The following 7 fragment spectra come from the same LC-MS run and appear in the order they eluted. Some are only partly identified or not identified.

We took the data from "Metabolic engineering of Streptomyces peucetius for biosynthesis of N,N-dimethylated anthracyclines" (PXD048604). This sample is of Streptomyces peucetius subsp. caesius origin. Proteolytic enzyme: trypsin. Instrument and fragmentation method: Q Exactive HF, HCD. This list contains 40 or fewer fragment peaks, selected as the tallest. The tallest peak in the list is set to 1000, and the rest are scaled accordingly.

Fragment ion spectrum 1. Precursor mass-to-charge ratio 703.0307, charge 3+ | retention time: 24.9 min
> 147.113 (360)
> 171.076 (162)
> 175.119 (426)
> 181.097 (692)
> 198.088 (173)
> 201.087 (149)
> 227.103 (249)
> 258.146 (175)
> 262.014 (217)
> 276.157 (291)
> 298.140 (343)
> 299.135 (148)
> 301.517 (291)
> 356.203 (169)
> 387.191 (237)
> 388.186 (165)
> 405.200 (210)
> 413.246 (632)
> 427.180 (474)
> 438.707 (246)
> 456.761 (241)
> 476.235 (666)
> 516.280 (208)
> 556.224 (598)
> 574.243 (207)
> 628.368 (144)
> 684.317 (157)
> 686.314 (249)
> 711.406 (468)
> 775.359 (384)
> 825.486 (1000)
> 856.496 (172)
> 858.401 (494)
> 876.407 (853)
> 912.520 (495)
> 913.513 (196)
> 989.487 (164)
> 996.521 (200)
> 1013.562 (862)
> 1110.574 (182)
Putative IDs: none found

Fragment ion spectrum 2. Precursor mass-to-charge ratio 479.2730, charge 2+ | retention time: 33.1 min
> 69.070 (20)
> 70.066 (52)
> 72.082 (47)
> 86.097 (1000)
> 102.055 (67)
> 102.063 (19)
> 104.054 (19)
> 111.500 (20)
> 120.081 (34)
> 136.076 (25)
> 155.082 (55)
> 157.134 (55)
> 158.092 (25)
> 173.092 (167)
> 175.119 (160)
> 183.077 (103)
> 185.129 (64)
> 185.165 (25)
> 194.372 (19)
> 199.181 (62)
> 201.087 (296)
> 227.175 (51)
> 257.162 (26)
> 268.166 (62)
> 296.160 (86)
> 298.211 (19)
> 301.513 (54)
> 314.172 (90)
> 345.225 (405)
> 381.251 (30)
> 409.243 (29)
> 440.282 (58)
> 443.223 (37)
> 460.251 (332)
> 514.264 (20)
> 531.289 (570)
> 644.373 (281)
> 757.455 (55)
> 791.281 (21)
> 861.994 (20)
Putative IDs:
- EALLDIQR [0.75]
Matched peaks: [(175.119, "y1+"), (531.289, "y4+"), (644.373, "y5+"), (757.455, "y6+"), (201.087, "b2+"), (314.172, "b3+"), (158.092, "y1-NH3+"), (514.264, "y4-NH3+"), (183.077, "b2-H2O+"), (296.160, "b3-H2O+"), (409.243, "b4-H2O+"), (102.055, "a1+"), (173.092, "a2+"), (157.134, "internal AL-CO"), (185.129, "internal AL"), (199.181, "internal LL-CO"), (227.175, "internal LL"), (298.211, "internal ALL"), (86.097, "imm L/I")]

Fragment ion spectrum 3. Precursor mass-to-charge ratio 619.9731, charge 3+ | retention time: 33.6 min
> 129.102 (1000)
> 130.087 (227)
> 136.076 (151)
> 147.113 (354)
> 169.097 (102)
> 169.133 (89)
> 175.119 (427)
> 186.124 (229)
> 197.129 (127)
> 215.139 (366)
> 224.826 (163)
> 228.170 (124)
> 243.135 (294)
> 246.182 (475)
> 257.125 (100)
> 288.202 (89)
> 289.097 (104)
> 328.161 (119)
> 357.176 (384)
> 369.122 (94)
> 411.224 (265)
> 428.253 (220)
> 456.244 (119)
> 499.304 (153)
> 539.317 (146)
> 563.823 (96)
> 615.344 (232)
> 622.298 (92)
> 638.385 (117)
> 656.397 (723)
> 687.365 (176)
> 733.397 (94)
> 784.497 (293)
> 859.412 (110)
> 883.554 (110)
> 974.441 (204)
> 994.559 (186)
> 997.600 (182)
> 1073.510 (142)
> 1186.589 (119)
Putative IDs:
- AC[Carbamidomethyl]GAQALLVDGDGPEEKK [0.90]
Calculated monoisotopic mass: 1856.8938 Da
Precursor error: +2.0 ppm
Matched intensity: 28%
Order not shown by the fragments: A1-G3, A4-L7, G11-D12, G13-K17
Matched peaks: [(147.113, "y1+"), (687.365, "y6+"), (859.412, "y8+"), (974.441, "y9+"), (1073.510, "y10+"), (1186.589, "y11+"), (289.097, "b3+"), (129.102, "y1-H2O+"), (130.087, "y1-NH3+")]

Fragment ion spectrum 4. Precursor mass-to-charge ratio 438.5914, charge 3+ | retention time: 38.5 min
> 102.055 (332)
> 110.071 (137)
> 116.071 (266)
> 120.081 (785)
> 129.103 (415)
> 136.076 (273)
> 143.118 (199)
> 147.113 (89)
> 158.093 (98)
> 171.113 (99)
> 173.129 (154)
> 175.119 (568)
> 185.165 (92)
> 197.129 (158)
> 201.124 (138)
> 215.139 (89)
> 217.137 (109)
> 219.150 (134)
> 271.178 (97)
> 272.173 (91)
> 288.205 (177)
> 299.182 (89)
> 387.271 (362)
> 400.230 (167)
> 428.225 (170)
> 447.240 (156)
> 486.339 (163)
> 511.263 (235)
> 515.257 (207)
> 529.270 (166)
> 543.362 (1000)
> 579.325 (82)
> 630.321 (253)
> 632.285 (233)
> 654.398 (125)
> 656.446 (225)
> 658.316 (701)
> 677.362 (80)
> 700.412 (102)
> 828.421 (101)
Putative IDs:
- TIREVSSAVVPR [0.50]
Matched peaks: [(175.119, "y1+"), (272.173, "y2+"), (271.178, "y5++"), (215.139, "b2+"), (158.093, "y1-NH3+"), (197.129, "b2-H2O+"), (102.055, "imm E")]

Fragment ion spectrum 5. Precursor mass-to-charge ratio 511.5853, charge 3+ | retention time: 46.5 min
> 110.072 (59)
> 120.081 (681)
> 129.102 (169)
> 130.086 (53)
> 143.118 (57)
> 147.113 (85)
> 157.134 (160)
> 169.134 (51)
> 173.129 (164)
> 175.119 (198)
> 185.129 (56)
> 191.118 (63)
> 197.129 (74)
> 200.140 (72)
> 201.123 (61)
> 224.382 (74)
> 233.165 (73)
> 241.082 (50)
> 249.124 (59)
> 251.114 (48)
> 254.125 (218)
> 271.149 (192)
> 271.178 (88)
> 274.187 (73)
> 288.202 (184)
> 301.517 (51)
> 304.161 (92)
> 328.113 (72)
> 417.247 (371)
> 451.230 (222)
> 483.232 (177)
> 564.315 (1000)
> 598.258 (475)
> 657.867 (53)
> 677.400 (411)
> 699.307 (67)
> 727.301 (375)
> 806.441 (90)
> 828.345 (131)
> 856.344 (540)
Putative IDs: unknown

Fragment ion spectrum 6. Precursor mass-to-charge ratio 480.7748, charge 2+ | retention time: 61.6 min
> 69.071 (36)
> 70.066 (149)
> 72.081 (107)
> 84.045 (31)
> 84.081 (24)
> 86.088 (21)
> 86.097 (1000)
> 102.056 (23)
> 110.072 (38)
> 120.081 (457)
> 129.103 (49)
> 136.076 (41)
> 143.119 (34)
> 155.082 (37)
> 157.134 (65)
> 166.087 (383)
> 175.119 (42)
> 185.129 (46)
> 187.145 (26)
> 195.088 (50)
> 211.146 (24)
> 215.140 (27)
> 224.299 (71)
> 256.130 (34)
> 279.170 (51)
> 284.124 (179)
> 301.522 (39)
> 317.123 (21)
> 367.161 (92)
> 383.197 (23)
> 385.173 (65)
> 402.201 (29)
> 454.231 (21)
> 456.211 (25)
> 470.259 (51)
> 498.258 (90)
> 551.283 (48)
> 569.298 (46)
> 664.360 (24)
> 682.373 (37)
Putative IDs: not identified

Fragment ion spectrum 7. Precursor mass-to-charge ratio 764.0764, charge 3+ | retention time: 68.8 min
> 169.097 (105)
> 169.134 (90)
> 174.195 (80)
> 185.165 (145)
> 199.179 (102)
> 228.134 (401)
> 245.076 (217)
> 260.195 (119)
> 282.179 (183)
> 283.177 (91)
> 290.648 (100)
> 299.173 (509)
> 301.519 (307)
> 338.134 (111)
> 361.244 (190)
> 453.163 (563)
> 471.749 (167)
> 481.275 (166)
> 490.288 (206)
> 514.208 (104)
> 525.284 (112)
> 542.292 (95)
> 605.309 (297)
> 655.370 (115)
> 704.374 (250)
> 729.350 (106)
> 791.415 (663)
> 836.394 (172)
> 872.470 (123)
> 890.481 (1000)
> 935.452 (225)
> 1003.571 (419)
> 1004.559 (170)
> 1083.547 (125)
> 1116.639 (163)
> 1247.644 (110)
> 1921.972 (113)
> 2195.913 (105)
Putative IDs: unidentified